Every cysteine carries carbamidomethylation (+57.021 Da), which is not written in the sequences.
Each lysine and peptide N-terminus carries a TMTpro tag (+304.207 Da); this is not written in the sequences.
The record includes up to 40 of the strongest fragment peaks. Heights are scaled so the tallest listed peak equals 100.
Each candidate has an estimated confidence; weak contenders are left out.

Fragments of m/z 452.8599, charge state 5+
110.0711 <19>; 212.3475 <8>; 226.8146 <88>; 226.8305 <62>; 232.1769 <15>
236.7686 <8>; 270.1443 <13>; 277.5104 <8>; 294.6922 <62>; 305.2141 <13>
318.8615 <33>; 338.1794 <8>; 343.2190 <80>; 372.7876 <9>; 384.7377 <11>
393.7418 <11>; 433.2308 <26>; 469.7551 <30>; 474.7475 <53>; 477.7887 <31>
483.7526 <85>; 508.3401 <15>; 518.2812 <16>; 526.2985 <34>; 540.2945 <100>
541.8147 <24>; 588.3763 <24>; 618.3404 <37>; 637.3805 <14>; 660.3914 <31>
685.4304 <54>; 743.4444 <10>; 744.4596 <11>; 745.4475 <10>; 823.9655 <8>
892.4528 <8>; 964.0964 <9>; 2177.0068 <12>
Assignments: {"y(2)+": 588.3763, "y(2)++": 294.6922, "y(3)+": 685.4304, "y(3)++": 343.2190, "y(4)++": 393.7418, "y(6)++": 477.7887, "y(6)+++": 318.8615, "y(8)++": 541.8147, "b(5)++": 433.2308, "b(6)++": 483.7526, "b(7)++": 540.2945, "b(9)++": 618.3404, "y(4)-H2O++": 384.7377, "b(6)-H2O++": 474.7475, "int(PAT)": 270.1443, "imm(H)": 110.0711, "cleaved tag": 305.2141}
Sequence: RDGTMTLVGAPATPHK, 0.99
Modified residues: only the fixed ones
Chemical formula: C86[13C]14H168N24[15N]4O28S
Error: -1.0 ppm
Intensity explained: 62%
Bonds covered: 9 of 15
Observed mass: 2259.263 Da

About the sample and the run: Protease: trypsin. Data were collected on Orbitrap Fusion Lumos.